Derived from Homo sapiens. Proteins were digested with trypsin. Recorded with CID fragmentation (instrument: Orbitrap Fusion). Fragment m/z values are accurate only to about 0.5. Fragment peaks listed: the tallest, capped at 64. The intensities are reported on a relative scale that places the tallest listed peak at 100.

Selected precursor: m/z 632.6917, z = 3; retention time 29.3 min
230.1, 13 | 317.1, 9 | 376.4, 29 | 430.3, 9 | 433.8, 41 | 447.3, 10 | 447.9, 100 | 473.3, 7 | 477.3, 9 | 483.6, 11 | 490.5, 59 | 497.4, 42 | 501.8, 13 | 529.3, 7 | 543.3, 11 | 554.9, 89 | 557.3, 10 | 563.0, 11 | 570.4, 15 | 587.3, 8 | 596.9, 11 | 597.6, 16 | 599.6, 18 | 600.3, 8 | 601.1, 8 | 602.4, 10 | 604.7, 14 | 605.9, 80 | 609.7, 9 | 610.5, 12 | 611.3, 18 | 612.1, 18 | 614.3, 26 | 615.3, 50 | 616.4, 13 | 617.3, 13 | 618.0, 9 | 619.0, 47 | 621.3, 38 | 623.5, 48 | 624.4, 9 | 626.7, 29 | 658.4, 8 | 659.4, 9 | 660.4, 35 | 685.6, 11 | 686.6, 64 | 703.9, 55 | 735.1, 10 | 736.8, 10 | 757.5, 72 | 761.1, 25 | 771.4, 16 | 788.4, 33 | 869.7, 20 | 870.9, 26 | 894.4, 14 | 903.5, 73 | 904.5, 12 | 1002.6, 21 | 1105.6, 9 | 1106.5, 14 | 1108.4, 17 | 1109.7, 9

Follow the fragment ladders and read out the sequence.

The precursor m/z of 632.6917 at charge 3+ translates to a neutral mass of 1895.053 Da.

Take water plus a proton (19.018) as the start and read the y series from the C-terminus:
y1 376.4: +357.4 = K(+229.16)
y2 490.5: +114.1 = N
y(n) 660.4: +169.9 = possibly A + V, or G + L/I
y(n) 788.4: +128.0 = Q
y(n) 903.5: +115.1 = D
y(n) 1002.6: +99.1 = V
MH+ minus the last y ion: 893.5 = unidentified residues

From a start of one proton (1.007), the b ions read from the N-terminal end:
b(n) 557.3: +556.3 = unidentified residues
b(n) 686.6: +129.3 = E
b(n) 757.5: +70.9 = A
b(n) 894.4: +136.9 = H

Reading, N- to C-terminus: [556.3]EAHVDQ[169.9]NK(+229.16) (unresolved stretches are given as masses).

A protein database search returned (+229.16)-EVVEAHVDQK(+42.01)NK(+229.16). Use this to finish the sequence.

556.3: (+229.16)-EVV, 556.342 by calculation
169.9: K(+42.01), 170.106 by calculation
Its calculated mass is 1895.052 Da, and the precursor gives 1895.053.

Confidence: 0.99
What each peak is:
b6++ 447.9
b8++ 554.9
y8++ 605.9
y5 903.5
b5 757.5
b4 686.6
y2 490.5
b10++ 703.9
b9++ 619.0
b7++ 497.4
y3 660.4
y4 788.4
y1 376.4
y6 1002.6
y4-NH3 771.4
y7++ 570.4
b6 894.4
y6++ 501.8
y5 isotope 904.5
b3 557.3
a2 430.3
a4 658.4
a3 529.3
y2-NH3 473.3